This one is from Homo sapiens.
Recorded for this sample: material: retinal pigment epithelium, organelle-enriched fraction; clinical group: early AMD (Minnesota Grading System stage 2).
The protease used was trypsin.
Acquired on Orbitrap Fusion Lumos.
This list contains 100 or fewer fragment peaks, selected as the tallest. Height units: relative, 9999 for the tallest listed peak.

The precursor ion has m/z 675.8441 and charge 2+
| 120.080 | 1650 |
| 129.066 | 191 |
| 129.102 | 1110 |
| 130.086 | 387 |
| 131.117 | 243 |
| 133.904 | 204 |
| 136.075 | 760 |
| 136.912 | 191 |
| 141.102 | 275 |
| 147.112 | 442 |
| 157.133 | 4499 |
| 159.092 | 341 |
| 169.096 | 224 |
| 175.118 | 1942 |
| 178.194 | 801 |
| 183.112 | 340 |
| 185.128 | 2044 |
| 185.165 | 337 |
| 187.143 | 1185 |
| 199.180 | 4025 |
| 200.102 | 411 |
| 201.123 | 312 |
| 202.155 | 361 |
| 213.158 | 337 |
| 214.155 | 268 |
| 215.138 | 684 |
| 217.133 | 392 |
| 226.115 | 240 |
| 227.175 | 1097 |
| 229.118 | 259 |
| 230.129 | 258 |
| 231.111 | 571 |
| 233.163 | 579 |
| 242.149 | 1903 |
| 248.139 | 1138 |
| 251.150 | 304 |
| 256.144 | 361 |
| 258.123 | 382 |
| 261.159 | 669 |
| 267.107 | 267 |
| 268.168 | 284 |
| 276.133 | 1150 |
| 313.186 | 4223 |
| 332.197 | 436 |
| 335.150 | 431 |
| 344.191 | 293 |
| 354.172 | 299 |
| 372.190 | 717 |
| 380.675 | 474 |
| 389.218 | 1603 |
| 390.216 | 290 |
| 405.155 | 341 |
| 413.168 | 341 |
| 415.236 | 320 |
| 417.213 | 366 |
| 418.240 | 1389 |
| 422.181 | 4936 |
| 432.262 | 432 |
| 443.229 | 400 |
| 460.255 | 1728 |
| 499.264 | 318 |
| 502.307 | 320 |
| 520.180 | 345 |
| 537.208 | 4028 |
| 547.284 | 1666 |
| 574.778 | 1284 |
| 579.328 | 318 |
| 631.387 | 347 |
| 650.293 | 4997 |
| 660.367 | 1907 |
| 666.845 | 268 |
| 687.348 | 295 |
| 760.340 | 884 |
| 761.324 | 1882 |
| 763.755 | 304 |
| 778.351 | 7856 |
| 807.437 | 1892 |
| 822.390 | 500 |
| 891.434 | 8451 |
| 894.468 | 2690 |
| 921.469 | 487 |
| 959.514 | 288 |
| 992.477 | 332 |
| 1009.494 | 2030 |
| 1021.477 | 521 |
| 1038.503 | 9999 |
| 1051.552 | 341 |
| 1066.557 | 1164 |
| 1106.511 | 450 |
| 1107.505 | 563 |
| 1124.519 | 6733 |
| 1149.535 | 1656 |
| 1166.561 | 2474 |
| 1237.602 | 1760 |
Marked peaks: 175.118 -> y1, 335.150 -> y2, 422.181 -> y3, 537.208 -> y4, 650.293 -> y5, 778.351 -> y6, 891.434 -> y7, 1038.503 -> y8, 1166.561 -> y9, 185.128 -> b2, 313.186 -> b3, 460.255 -> b4, 405.155 -> y3-NH3, 520.180 -> y4-NH3, 760.340 -> y6-H2O, 761.324 -> y6-NH3, 380.675 -> y6-H2O(2+), 1021.477 -> y8-NH3, 1149.535 -> y9-NH3, 574.778 -> y9-H2O(2+), 443.229 -> b4-NH3, 157.133 -> a2, 432.262 -> a4, 666.845 -> precursor-H2O(2+), 201.123 -> int(ID-CO), 214.155 -> int(LQ-CO), 229.118 -> int(ID), 233.163 -> int(FL-CO), 242.149 -> int(LQ), 248.139 -> int(QF-CO), 261.159 -> int(FL), 276.133 -> int(QF), 389.218 -> int(LQF), 120.080 -> imm(F)
Top hit: ALQFLQIDSC[Carbamidomethyl]R
Certainty: almost certain, 99%
Chemical formula: C58H95N17O18S
Monoisotopic mass: 1349.6762 Da
Error: -1.9 ppm
From protein: Mitochondrial enolase superfamily member 1 (ENOSF1, Q7L5Y1)
Residues: 321-331
Taxon: Homo sapiens
Precursor neutral mass: 1349.674 Da
Order taken from the database: A1-L2